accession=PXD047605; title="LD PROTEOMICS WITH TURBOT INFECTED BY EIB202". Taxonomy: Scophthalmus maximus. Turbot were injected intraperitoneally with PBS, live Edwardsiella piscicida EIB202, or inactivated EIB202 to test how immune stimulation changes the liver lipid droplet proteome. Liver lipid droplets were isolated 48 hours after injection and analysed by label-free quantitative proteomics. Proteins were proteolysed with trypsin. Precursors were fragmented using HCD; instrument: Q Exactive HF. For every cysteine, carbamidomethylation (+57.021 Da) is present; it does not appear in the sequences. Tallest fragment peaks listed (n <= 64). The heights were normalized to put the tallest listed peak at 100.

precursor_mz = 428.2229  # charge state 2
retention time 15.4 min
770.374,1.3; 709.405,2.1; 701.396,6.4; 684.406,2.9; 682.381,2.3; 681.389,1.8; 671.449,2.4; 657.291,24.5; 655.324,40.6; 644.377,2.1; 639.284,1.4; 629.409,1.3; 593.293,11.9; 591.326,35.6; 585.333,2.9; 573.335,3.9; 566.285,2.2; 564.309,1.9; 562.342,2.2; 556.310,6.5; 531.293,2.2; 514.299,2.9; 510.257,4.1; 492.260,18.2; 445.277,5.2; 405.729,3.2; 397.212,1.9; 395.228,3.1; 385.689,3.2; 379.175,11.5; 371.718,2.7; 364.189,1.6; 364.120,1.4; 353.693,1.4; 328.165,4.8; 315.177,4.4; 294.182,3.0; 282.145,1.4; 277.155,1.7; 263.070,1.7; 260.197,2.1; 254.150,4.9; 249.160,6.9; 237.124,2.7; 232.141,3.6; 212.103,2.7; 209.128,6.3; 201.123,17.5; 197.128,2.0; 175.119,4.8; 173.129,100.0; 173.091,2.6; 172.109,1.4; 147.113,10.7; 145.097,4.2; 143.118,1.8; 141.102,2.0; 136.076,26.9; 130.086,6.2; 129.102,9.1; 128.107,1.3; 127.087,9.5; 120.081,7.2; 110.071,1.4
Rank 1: SLYLM[+15.9949]GR
Assignment confidence: 0.98
Close rivals: none in contention
Modifications: oxidation on M5
Order not fixed by the main ion series: S1-L2
Peak labels: 175.12: y1, 232.14: y2, 379.18: y3, 492.26: y4, 655.32: y5, 328.17: y5 2+, 201.12: b2, 364.19: b3, 315.18: y3-CH4SO, 591.33: y5-CH4SO, 173.13: a2, 249.16: internal LY-CO, 277.16: internal LY, 136.08: immonium Y